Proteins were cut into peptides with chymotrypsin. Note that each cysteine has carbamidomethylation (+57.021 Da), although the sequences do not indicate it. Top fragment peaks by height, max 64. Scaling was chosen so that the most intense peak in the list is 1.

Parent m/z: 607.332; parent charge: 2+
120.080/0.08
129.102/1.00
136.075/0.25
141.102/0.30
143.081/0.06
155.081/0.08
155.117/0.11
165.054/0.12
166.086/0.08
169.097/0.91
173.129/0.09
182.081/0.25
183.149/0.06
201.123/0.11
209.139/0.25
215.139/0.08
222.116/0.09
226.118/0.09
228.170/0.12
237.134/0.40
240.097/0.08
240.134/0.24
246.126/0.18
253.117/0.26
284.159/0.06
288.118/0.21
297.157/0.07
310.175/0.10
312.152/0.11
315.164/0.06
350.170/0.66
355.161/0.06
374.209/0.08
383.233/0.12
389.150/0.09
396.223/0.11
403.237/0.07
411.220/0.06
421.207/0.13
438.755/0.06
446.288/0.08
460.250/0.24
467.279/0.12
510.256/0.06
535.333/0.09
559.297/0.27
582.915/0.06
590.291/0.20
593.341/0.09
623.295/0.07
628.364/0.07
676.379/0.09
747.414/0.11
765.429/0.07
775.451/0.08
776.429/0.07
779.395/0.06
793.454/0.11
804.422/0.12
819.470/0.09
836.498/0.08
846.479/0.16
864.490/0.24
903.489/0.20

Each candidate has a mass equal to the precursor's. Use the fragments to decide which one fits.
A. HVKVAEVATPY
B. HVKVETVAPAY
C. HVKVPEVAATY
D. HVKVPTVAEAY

Candidate B, HVKVETVAPAY. Compare the matched b and y ions: 3 for A, 8 for B, 2 for C and 3 for D.

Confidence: high, 99%
Peaks accounted for:
mz,ion
182.081,y1
253.117,y2
350.170,y3
421.207,y4
237.134,b2
593.341,b5
793.454,b7
864.490,b8
446.288,b4-H2O
676.379,b6-H2O
775.451,b7-H2O
776.429,b7-NH3
846.479,b8-H2O
209.139,a2
836.498,a8
240.134,int. APA
136.075,Imm-Y